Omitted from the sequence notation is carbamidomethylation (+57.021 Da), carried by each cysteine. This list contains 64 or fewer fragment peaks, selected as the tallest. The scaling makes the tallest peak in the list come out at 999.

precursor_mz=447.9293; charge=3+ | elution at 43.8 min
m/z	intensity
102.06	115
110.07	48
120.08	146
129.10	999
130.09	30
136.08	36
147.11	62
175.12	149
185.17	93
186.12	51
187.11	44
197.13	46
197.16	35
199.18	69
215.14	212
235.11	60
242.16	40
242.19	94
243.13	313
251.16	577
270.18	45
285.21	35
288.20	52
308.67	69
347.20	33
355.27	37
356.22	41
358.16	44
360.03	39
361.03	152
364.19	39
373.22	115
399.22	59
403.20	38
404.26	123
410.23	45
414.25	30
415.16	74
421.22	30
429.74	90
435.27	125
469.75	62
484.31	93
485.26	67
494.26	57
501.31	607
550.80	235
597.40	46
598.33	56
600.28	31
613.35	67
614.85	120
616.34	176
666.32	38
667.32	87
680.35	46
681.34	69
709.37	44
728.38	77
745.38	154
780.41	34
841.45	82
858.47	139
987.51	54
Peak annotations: 147.11 y1 | 404.26 y3 | 501.31 y4 | 251.16 y4++ | 616.34 y5 | 308.67 y5++ | 745.38 y6 | 858.47 y7 | 429.74 y7++ | 987.51 y8 | 494.26 y8++ | 550.80 y9++ | 614.85 y10++ | 410.23 y10+++ | 242.19 b2 | 355.27 b3 | 484.31 b4 | 597.40 b5 | 129.10 y1-H2O | 130.09 y1-NH3 | 285.21 y2-H2O | 242.16 y4-H2O++ | 364.19 y6-H2O++ | 841.45 y7-NH3 | 421.22 y7-NH3++ | 485.26 y8-H2O++ | 215.14 int(LE-CO) | 243.13 int(LE) | 356.22 int(LEI) | 358.16 int(IED) | 102.06 immonium E
Ranked matches:
1. LKLEIEDPTRK (99%)
Modified residues: none
Molecular formula: C59H104N16O19
Monoisotopic mass: 1340.7664 Da
Precursor error: -0.2 ppm
Matched intensity: 69%
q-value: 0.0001
Protein match: Transcription termination factor Rho (rho, A0A3G8M792)
Residues: 148-158
Measured neutral mass: 1340.766 Da
Stretches of unproven order: T9-R10

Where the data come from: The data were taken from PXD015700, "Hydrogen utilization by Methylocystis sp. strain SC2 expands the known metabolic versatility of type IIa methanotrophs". Material from Methylocystis hydrogenophila was analysed. Conditions of this sample: strain: SC2; material: cells. Proteins were digested with trypsin. Note that the instrument was Q Exactive.